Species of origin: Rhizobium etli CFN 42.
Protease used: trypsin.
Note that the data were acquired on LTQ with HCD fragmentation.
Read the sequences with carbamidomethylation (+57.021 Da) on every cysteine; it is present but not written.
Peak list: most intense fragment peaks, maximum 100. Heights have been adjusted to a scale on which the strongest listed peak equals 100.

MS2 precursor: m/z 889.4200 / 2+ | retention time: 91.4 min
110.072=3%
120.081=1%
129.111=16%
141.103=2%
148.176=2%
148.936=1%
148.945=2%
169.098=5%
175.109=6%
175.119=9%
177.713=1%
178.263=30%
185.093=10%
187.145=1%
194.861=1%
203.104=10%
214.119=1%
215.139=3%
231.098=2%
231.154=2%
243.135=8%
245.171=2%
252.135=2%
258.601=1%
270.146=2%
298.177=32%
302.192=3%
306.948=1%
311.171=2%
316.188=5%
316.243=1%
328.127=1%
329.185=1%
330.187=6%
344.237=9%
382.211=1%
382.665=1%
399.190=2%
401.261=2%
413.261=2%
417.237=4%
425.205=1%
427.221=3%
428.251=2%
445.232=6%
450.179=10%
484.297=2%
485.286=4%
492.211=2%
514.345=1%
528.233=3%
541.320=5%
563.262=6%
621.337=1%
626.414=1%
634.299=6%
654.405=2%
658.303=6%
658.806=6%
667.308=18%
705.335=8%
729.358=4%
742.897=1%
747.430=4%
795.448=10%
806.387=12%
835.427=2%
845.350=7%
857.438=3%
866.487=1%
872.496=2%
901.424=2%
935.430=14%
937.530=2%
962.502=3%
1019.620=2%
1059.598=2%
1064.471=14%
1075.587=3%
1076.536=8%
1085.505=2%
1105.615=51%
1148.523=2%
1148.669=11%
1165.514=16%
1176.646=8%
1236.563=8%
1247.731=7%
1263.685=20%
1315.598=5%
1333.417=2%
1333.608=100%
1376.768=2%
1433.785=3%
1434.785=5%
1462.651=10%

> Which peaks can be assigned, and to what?
y1 +R: 175.119
y3 +CD: 450.179
y4 +I: 563.262
y5 +A: 634.299
y6 +A: 705.335
y7 +T: 806.387
y8 +E: 935.430
y9 +E: 1064.471
y10 +T: 1165.514
y11 +A: 1236.563
y12 +P: 1333.608
y12^2: 667.308
y13 +E: 1462.651
b2 +TT: 203.104
b3 +L: 316.188
b4 +E: 445.232
y12-H2O: 1315.598
y12-H2O^2: 658.303
b2-H2O: 185.093
b3-H2O: 298.177
b4-H2O: 427.221
a2: 175.109
a4: 417.237
internal PA-CO: 141.103
internal PA: 169.098
internal TL-CO: 187.145
internal TL: 215.139
internal TE: 231.098
internal LE: 243.135
internal PAT-H2O: 252.135
internal PAT: 270.146
internal EPAT: 399.190
internal PATEE: 528.233
y12-H2O^2 isotope: 658.806

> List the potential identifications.
TTLEPATEETAAICDR
Assignment confidence: 0.99

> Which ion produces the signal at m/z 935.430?
m/z: 935.430 | Ion: y8 | Description: the last 8 residues (ETAAICDR), charge 1+

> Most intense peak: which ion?
mz=1333.608; ion=y12; description=the last 12 residues (PATEETAAICDR), charge 1+

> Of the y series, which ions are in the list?
y1, y3, y4, y5, y6, y7, y8, y9, y10, y11, y12 and y13.

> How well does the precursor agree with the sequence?
The theoretical value, m/z 889.4173, yields a relative error of +3.1 ppm.